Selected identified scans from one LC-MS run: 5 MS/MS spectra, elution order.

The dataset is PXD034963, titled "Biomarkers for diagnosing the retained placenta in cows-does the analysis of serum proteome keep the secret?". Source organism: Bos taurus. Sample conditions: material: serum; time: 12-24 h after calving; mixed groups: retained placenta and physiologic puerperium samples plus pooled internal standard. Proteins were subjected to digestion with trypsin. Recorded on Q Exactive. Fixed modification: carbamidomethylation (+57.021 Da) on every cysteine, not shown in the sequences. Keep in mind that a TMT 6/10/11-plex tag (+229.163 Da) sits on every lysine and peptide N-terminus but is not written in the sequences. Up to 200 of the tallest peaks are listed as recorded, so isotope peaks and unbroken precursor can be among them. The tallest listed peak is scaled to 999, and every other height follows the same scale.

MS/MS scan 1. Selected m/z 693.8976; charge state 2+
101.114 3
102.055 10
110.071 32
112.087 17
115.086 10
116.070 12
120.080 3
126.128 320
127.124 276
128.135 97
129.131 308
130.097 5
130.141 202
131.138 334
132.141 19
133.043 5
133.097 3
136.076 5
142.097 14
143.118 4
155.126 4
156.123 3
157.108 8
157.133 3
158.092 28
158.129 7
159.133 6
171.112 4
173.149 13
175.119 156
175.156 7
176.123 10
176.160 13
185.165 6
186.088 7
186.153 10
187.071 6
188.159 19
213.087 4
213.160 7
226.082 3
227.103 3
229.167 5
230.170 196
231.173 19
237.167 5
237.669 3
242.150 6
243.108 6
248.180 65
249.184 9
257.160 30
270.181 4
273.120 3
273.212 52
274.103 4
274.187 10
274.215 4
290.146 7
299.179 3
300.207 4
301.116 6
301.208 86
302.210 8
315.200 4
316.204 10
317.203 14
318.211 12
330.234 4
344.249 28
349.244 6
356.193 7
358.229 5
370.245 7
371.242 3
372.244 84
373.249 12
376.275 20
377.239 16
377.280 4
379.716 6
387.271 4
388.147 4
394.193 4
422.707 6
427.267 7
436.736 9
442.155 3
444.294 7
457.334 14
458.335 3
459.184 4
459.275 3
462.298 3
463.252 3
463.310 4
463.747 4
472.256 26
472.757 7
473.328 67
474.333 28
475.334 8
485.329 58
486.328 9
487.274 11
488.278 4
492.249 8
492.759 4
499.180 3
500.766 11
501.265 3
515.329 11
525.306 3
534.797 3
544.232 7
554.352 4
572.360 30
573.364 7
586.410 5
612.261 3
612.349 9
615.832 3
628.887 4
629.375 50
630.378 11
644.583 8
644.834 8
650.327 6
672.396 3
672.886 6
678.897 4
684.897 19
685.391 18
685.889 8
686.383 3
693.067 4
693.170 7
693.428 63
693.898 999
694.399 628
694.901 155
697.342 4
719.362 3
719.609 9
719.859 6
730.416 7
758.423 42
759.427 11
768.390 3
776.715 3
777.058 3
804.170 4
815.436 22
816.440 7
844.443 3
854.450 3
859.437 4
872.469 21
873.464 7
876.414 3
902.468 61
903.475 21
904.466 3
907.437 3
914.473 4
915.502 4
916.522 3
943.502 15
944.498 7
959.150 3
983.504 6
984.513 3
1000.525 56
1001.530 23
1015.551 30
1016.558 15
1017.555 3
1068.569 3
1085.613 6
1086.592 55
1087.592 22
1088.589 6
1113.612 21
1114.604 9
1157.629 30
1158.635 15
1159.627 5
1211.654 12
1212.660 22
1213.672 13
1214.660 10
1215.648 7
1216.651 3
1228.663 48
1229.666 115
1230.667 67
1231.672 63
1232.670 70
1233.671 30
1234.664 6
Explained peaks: 175.119: y1, 274.187: y2, 387.271: y3, 444.294: y4, 515.329: y5, 815.436: y8, 902.468: y9, 1015.551: y10, 1086.592: y11, 301.208: b1, 372.244: b2, 485.329: b3, 572.360: b4, 629.375: b5, 758.423: b6, 872.469: b7, 943.502: b8, 1000.525: b9, 1113.612: b10, 157.108: y1-H2O, 158.092: y1-NH3, 257.160: y2-NH3, 370.245: y3-NH3, 427.267: y4-NH3, 612.349: y6-NH3, 1068.569: y11-H2O, 534.797: y11-H2O^2, 554.352: b4-H2O, 854.450: b7-H2O, 983.504: b9-NH3, 273.212: a1, 344.249: a2, 457.334: a3, 1085.613: a10, 684.897: precursor-H2O^2, 693.898: precursor^2, 143.118: int GL-CO, 171.112: int GL, 185.165: int LV-CO, 186.088: int NA, 187.071: int GE, 213.160: int LV, 242.150: int AGL, 243.108: int NAG, 270.181: int GLV, 274.103: int SGE, 301.116: int GEN, 356.193: int NAGL, 388.147: int SGEN, 102.055: immonium E, 112.087: immonium R-NH3, 230.170: intact tag, 126.128: reporter ion, 127.124: reporter ion, 128.135: reporter ion, 129.131: reporter ion, 130.141: reporter ion, 131.138: reporter ion, 132.141: reporter ion 13C, 176.123: y1 13C, 231.173: intact tag 13C, 274.215: a1 13C, 302.210: b1 13C, 373.249: b2 13C, 458.335: a3 13C, 486.328: b3 13C, 573.364: b4 13C, 630.378: b5 13C, 694.399: precursor^2 13C, 694.901: precursor^2 13C2, 759.427: b6 13C, 816.440: y8 13C, 903.475: y9 13C, 944.498: b8 13C, 984.513: b9-NH3 13C, 1001.530: b9 13C, 1016.558: y10 13C, 1017.555: y10 13C2, 1087.592: y11 13C, 1088.589: y11 13C2
Top hit: AAISGENAGLVR
Match confidence: high, 99%
Error: -1.7 ppm | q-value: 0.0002 | Protein: Inter-alpha-trypsin inhibitor heavy chain H1 (ITIH1, Q0VCM5) | Stretches of unproven order: none

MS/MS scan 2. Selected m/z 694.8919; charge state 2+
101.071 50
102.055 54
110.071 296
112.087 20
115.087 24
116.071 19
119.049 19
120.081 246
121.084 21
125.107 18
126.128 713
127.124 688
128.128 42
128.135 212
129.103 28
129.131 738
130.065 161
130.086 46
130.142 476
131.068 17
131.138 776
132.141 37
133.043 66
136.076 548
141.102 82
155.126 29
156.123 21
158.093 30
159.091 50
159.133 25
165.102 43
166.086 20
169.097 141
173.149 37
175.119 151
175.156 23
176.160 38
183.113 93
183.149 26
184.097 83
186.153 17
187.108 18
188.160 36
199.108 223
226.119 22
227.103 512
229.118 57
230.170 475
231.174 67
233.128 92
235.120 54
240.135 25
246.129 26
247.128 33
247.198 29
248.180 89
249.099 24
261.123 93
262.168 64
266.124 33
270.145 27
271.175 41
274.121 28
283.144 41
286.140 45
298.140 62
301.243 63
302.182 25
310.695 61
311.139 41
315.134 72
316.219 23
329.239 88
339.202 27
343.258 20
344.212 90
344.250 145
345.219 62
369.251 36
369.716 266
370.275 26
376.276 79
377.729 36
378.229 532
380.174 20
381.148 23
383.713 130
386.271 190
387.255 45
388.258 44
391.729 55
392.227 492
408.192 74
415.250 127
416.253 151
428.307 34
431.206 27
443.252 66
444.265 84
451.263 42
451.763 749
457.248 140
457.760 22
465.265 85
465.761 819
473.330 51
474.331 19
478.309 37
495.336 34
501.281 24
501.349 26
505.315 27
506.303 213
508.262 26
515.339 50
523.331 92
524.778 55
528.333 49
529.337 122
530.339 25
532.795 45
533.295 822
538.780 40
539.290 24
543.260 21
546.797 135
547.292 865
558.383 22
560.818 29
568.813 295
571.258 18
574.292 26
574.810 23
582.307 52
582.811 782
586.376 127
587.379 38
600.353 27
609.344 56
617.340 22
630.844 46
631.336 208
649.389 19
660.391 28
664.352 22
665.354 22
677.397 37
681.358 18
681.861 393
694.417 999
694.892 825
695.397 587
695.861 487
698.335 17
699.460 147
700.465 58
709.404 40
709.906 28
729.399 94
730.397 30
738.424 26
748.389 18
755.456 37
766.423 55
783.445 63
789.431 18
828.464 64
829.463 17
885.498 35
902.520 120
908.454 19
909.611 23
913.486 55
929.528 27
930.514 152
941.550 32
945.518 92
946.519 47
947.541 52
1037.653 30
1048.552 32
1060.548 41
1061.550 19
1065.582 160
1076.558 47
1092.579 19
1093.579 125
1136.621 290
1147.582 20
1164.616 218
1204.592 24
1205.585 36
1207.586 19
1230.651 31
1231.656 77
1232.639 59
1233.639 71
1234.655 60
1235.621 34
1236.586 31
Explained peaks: 175.119: y1, 660.391: y5, 789.431: y6, 945.518: y8, 1060.548: y9, 329.239: b1, 444.265: b2, 600.353: b4, 729.399: b5, 828.464: b6, 941.550: b7, 158.093: y1-NH3, 271.175: y2-NH3, 431.206: y3-NH3, 301.243: a1, 694.892: precursor^2, 102.055: immonium E, 112.087: immonium R-NH3, 133.043: immonium C(cam), 230.170: intact tag, 126.128: reporter ion, 127.124: reporter ion, 128.128: reporter ion, 128.135: reporter ion, 129.131: reporter ion, 130.142: reporter ion, 131.138: reporter ion, 132.141: reporter ion 13C, 231.174: intact tag 13C, 695.397: precursor^2 13C, 730.397: b5 13C, 829.463: b6 13C, 946.519: y8 13C, 1061.550: y9 13C
Top hit: VDGVEVLCLR
Match confidence: fairly high, 90%
Error: -0.3 ppm | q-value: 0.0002 | Protein: Sex hormone-binding globulin (SHBG, F6PWN7) | Stretches of unproven order: G3-V4, C8-L9

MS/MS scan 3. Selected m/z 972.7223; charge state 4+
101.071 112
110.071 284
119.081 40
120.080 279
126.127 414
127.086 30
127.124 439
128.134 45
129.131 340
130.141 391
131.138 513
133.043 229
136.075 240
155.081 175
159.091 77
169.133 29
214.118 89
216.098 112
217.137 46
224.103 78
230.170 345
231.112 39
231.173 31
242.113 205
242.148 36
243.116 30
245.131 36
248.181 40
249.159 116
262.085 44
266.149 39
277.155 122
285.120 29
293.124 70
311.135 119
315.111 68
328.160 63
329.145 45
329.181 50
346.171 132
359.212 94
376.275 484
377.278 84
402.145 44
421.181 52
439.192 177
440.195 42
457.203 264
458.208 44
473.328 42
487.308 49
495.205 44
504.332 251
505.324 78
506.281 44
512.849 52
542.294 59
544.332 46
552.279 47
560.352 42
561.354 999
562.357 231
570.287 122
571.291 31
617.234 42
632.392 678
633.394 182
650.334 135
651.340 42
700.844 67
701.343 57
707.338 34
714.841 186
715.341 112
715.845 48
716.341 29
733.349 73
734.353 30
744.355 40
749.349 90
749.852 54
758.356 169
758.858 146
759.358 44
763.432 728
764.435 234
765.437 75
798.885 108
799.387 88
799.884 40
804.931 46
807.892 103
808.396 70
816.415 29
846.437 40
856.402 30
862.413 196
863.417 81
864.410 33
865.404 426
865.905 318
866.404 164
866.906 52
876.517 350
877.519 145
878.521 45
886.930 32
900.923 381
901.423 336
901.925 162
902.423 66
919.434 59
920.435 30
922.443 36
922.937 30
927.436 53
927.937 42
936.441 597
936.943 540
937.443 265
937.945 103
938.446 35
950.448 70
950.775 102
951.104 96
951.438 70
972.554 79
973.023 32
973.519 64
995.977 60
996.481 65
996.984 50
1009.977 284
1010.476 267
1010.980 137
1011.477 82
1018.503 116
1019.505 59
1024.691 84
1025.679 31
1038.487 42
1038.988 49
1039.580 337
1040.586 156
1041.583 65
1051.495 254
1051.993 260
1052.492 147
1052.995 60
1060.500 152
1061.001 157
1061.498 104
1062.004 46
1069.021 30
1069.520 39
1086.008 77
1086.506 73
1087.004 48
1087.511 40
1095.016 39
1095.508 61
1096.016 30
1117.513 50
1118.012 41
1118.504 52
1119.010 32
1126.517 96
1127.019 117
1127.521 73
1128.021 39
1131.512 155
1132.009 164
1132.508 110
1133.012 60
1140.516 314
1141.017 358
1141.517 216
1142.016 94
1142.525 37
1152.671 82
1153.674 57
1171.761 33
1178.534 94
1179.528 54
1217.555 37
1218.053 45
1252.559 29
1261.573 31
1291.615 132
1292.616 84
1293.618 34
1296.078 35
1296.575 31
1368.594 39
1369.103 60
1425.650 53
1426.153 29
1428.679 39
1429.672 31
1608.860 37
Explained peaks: 376.275: y1, 504.332: y2, 561.354: y3, 632.392: y4, 763.432: y5, 876.517: y6, 1039.580: y7, 1152.671: y8, 1608.860: y13, 804.931: y13^2, 359.212: b1, 506.281: b2, 650.334: b4, 862.413: b6, 919.434: b7, 1018.503: b8, 1178.534: b9, 1291.615: b10, 1428.679: b11, 714.841: b11^2, 758.356: b12^2, 807.892: b13^2, 865.404: b14^2, 900.923: b15^2, 936.441: b16^2, 1009.977: b17^2, 1060.500: b18^2, 1140.516: b19^2, 1217.555: b21^2, 487.308: y2-NH3, 544.332: y3-NH3, 749.349: b12-H2O^2, 798.885: b13-H2O^2, 856.402: b14-H2O^2, 927.436: b16-H2O^2, 1051.495: b18-H2O^2, 1131.512: b19-H2O^2, 127.086: int PG-CO, 155.081: int PG, 216.098: int SQ, 217.137: int IM-CO, 224.103: int GSP-H2O, 242.113: int GSP, 242.148: int QL, 245.131: int IM, 249.159: int LY-CO, 262.085: int TC, 277.155: int LY, 315.111: int CPG, 329.145: int PGSS, 329.181: int SQL, 402.145: int CPGS, 439.192: int HSVD, 457.203: int PGSSQ, 570.287: int PGSSQL, 101.071: immonium Q, 110.071: immonium H, 120.080: immonium F, 133.043: immonium C(cam), 136.075: immonium Y, 230.170: intact tag, 126.127: reporter ion, 127.124: reporter ion, 128.134: reporter ion, 129.131: reporter ion, 130.141: reporter ion, 131.138: reporter ion, 231.173: intact tag 13C, 243.116: int GSP 13C, 377.278: y1 13C, 440.195: int HSVD 13C, 458.208: int PGSSQ 13C, 562.357: y3 13C, 571.291: int PGSSQL 13C, 633.394: y4 13C, 651.340: b4 13C, 715.341: b11^2 13C, 715.845: b11^2 13C2, 716.341: b11^2 13C3, 749.852: b12-H2O^2 13C, 758.858: b12^2 13C, 759.358: b12^2 13C2, 764.435: y5 13C, 765.437: y5 13C2, 799.387: b13-H2O^2 13C, 799.884: b13-H2O^2 13C2, 808.396: b13^2 13C, 863.417: b6 13C, 865.905: b14^2 13C, 866.404: b14^2 13C2, 866.906: b14^2 13C3, 877.519: y6 13C, 878.521: y6 13C2, 901.423: b15^2 13C, 901.925: b15^2 13C2, 902.423: b15^2 13C3, 920.435: b7 13C, 927.937: b16-H2O^2 13C, 936.943: b16^2 13C, 937.443: b16^2 13C2, 937.945: b16^2 13C3, 1010.476: b17^2 13C, 1010.980: b17^2 13C2, 1011.477: b17^2 13C3, 1019.505: b8 13C, 1040.586: y7 13C, 1041.583: y7 13C2, 1051.993: b18-H2O^2 13C, 1052.492: b18-H2O^2 13C2, 1052.995: b18-H2O^2 13C3, 1061.001: b18^2 13C, 1061.498: b18^2 13C2, 1062.004: b18^2 13C3, 1132.009: b19-H2O^2 13C, 1132.508: b19-H2O^2 13C2, 1133.012: b19-H2O^2 13C3, 1141.017: b19^2 13C, 1141.517: b19^2 13C2, 1142.016: b19^2 13C3, 1153.674: y8 13C, 1179.528: b9 13C, 1218.053: b21^2 13C, 1292.616: b10 13C, 1293.618: b10 13C2, 1429.672: b11 13C
Top hit: EFGSPDGVCLHSVDAAFTCPGSSQLYIMAGQK
Match confidence: high, 99%
Error: -3.4 ppm | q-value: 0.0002 | Protein: Hemopexin (HPX, Q3SZV7) | Stretches of unproven order: G3-S4, P5-D6, P20-G21, S22-Q24

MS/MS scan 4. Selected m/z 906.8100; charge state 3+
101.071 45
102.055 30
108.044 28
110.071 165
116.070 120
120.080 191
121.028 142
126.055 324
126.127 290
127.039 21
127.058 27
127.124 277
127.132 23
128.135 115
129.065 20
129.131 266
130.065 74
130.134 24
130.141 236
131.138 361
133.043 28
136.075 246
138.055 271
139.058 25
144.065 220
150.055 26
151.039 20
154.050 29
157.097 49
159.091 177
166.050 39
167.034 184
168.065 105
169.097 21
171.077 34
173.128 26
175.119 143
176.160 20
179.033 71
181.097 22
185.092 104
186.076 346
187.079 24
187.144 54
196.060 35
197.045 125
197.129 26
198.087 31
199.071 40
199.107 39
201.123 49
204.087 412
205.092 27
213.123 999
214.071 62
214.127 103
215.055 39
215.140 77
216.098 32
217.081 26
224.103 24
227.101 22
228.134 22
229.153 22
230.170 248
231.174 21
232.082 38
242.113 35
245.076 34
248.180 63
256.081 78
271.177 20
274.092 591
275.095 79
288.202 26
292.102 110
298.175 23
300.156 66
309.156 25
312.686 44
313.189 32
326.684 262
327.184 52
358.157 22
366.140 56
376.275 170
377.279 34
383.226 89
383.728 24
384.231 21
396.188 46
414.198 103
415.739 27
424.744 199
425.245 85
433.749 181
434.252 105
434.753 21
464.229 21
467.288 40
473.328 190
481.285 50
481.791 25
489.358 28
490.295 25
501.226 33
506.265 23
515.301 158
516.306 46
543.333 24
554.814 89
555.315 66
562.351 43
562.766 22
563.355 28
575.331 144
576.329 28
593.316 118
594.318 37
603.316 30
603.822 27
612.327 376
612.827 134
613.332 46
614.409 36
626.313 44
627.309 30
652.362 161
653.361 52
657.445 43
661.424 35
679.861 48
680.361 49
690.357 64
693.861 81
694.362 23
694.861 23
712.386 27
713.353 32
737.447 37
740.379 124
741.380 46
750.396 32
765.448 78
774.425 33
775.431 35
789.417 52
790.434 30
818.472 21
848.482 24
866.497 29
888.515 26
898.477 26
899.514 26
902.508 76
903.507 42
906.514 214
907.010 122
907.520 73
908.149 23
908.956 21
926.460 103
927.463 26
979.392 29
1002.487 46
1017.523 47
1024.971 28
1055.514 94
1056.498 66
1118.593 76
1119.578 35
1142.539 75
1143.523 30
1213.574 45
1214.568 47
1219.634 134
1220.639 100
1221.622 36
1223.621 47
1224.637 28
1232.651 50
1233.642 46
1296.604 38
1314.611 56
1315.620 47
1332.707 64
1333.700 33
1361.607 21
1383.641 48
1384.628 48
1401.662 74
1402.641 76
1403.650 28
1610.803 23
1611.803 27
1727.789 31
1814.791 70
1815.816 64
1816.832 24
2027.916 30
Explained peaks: 175.119: y1, 288.202: y2, 575.331: y4, 690.357: y5, 789.417: y6, 902.508: y7, 1017.523: y8, 1118.593: y9, 1219.634: y10, 1332.707: y11, 1610.803: y13, 515.301: b3, 652.362: b4, 326.684: b4^2, 765.448: b5, 383.226: b5^2, 866.497: b6, 433.749: b6^2, 490.295: b7^2, 554.814: b8^2, 612.327: b9^2, 693.861: b10^2, 750.396: b11^2, 908.956: b14^2, 271.177: y2-NH3, 848.482: b6-H2O, 424.744: b6-H2O^2, 481.285: b7-H2O^2, 603.316: b9-H2O^2, 737.447: a5, 102.055: immonium E, 110.071: immonium H, 136.075: immonium Y, 159.091: immonium W, 230.170: intact tag, 126.127: reporter ion, 127.124: reporter ion, 127.132: reporter ion, 128.135: reporter ion, 129.131: reporter ion, 130.134: reporter ion, 130.141: reporter ion, 131.138: reporter ion, 231.174: intact tag 13C, 327.184: b4^2 13C, 383.728: b5^2 13C, 384.231: b5^2 13C2, 425.245: b6-H2O^2 13C, 434.252: b6^2 13C, 434.753: b6^2 13C2, 481.791: b7-H2O^2 13C, 516.306: b3 13C, 555.315: b8^2 13C, 576.329: y4 13C, 603.822: b9-H2O^2 13C, 612.827: b9^2 13C, 613.332: b9^2 13C2, 653.361: b4 13C, 694.362: b10^2 13C, 694.861: b10^2 13C2, 903.507: y7 13C, 1220.639: y10 13C, 1333.700: y11 13C, 1611.803: y13 13C
Top hit: IGDHLTLEDYLTTDLVDTWLR
Match confidence: high, 99%
Error: -1.2 ppm | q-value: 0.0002 | Protein: SERPINA10 protein (SERPINA10, A5PJ69) | Stretches of unproven order: I1-D3, T18-W19

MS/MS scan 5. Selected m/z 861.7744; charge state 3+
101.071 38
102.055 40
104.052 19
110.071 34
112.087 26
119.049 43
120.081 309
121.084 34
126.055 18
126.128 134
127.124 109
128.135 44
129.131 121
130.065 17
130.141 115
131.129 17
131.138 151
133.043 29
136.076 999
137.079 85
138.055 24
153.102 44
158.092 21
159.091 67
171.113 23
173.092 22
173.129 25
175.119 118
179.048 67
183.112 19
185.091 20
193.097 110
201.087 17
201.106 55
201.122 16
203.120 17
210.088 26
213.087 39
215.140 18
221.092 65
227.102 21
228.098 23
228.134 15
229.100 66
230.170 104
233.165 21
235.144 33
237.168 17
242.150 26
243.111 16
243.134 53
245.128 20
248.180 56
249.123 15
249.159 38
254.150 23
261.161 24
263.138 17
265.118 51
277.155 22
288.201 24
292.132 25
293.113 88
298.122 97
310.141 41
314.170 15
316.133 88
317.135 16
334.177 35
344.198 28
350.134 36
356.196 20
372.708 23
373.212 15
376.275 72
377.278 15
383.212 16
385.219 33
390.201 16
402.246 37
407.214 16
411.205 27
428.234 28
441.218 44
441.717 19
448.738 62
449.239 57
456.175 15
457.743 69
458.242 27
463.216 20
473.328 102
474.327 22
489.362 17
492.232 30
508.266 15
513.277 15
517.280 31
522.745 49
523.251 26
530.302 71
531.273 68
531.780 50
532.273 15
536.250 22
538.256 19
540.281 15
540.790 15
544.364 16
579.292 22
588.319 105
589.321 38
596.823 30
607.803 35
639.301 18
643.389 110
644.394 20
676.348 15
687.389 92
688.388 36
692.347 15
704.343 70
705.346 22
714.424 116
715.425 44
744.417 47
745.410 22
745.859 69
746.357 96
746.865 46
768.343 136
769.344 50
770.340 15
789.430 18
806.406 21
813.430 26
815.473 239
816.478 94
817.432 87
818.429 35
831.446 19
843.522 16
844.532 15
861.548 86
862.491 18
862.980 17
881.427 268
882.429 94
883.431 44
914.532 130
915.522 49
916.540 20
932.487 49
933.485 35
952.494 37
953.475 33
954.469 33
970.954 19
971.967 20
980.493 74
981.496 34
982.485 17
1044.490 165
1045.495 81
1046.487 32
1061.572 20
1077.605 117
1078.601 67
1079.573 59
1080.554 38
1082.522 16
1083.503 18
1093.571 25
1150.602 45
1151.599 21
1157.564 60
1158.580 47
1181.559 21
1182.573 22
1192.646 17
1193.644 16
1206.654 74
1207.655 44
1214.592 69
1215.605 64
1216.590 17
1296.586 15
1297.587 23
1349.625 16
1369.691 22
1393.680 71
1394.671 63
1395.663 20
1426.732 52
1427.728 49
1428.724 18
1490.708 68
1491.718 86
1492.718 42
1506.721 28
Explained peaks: 175.119: y1, 288.201: y2, 402.246: y3, 530.302: y4, 643.389: y5, 714.424: y6, 815.473: y7, 1077.605: y9, 1206.654: y10, 1426.732: y12, 492.232: b2, 639.301: b3, 768.343: b4, 881.427: b5, 1044.490: b6, 1157.564: b7, 1214.592: b8, 158.092: y1-NH3, 385.219: y3-NH3, 513.277: y4-NH3, 676.348: y11-H2O^2, 428.234: b2-CH4SO, 704.343: b4-CH4SO, 817.432: b5-CH4SO, 980.493: b6-CH4SO, 1093.571: b7-CH4SO, 1150.602: b8-CH4SO, 171.113: int LG, 173.092: int TA, 173.129: int VT-CO, 183.112: int VT-H2O, 193.097: int GY-CO, 201.122: int VT, 215.140: int EL-CO, 221.092: int GY, 228.134: int NL, 235.144: int YV-CO, 242.150: int LQ, 243.134: int EL, 249.159: int LY-CO, 263.138: int YV, 265.118: int YE-CO, 277.155: int LY, 293.113: int YE, 334.177: int YLG, 350.134: int GYE, 390.201: int FEL, 456.175: int YEY, 463.216: int LGYE, 101.071: immonium Q, 102.055: immonium E, 104.052: immonium M, 112.087: immonium R-NH3, 120.081: immonium F, 136.076: immonium Y, 230.170: intact tag, 126.128: reporter ion, 127.124: reporter ion, 128.135: reporter ion, 129.131: reporter ion, 130.141: reporter ion, 131.138: reporter ion, 121.084: immonium F 13C, 137.079: immonium Y 13C, 644.394: y5 13C, 705.346: b4-CH4SO 13C, 715.425: y6 13C, 769.344: b4 13C, 770.340: b4 13C2, 816.478: y7 13C, 818.429: b5-CH4SO 13C, 882.429: b5 13C, 883.431: b5 13C2, 981.496: b6-CH4SO 13C, 1045.495: b6 13C, 1078.601: y9 13C, 1151.599: b8-CH4SO 13C, 1207.655: y10 13C, 1215.605: b8 13C, 1427.728: y12 13C, 1428.724: y12 13C2
Top hit: M(ox)DFELYLGYEYVTALQNLR
Match confidence: high, 99%
Error: +3.3 ppm | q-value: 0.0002 | Protein: Serotransferrin (TF, Q29443) | Stretches of unproven order: M1-D2, Y11-V12